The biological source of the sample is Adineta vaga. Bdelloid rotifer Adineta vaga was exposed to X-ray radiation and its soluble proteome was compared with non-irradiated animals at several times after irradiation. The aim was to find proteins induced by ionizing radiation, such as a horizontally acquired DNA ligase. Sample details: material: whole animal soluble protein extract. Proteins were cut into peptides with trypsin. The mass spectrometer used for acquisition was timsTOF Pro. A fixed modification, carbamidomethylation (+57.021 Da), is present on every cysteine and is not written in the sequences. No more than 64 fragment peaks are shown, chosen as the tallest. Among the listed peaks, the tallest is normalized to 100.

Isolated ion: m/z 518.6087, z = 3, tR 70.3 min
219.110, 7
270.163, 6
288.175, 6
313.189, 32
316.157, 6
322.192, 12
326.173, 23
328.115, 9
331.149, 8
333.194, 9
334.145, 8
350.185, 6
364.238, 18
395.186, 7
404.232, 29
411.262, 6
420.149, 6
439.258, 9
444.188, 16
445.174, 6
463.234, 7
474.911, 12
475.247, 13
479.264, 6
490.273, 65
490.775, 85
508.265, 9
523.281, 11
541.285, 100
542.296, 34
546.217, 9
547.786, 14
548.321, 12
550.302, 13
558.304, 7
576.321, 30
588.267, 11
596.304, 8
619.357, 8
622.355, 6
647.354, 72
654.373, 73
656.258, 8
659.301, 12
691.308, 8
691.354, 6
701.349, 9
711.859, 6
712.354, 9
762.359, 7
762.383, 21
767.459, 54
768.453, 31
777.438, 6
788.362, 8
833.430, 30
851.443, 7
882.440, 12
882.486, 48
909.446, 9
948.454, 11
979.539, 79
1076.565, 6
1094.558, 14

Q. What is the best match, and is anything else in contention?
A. LQAFDPDIIHAWK
Probability: 0.99

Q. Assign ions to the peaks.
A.
313.19: b3
326.17: PDI internal
328.12: DPD internal
333.19: y2
364.24: IIH internal
395.19: HAW internal
404.23: y3
439.26: PDII internal
479.26: DIIH internal
490.27: y8 2+
508.27: IHAW internal
523.28: y4-H2O
541.29: y4
547.79: y9 2+
647.35: PDIIHA internal
654.37: y5
711.86: y12-H2O 2+
712.35: y12-NH3 2+
767.46: y6
882.44: b8-H2O
882.49: y7
979.54: y8
1076.57: y9-H2O
1094.56: y9

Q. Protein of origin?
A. arginine--tRNA ligase (EDS130_LOCUS22657, A0A814SXW2, Adineta ricciae), residues 360 to 372; it is shared, with other genes numbering 3.

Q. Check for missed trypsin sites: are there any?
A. No.

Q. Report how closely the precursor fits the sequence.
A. +0.3 ppm, based on a calculated m/z of 518.6085.

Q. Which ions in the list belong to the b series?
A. b3.